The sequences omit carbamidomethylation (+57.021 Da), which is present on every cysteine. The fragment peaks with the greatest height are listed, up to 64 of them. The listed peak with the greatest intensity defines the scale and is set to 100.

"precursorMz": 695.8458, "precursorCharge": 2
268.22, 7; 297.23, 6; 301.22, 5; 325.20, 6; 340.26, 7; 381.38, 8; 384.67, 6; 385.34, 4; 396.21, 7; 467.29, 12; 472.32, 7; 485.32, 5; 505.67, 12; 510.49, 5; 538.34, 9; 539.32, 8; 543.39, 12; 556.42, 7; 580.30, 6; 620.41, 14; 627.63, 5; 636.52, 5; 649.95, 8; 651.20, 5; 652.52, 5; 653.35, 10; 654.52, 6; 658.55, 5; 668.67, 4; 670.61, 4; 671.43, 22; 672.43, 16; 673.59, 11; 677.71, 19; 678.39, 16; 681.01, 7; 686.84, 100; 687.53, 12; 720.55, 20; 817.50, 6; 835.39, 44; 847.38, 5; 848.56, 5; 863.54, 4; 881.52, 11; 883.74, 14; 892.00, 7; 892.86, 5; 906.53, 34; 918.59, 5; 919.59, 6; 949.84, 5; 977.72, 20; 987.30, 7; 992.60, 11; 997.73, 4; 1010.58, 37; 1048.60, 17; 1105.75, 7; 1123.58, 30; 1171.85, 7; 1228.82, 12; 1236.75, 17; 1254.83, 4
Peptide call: ENVAAAYEASLSR[Label:13C(6)15N(4)]
Assignment confidence: 99%
Competing matches: none close
Mods: a heavy SILAC label on R13; Chemical formula: C52[13C]6H93N13[15N]4O22; Error: +0.5 ppm; Intensity explained: 42%; Bonds covered: 8 of 12; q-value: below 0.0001; From protein: Oxidoreductase (NWMN_1678, A0A0H3KH77); Position in protein: 87-99; Residues whose order the peaks leave open: E1-V3, L11-R13
Assignments: 686.84: prec-H2O 2+, 835.39: y7, 906.53: y8, 977.72: y9, 1048.60: y10, 672.43: y6, 467.29: b5-H2O, 543.39: y5, 538.34: b6-H2O, 556.42: b6, 472.32: y4, 396.21: b4-H2O, 919.59: b9, 817.50: y7-H2O, 325.20: b3-H2O, 848.56: b8, 485.32: b5, 385.34: y3

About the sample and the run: Organism: Staphylococcus aureus subsp. aureus str. Newman. The proteins were cleaved with trypsin. Precursor fragmentation: CID. Expect fragment mass errors of up to 0.5 m/z.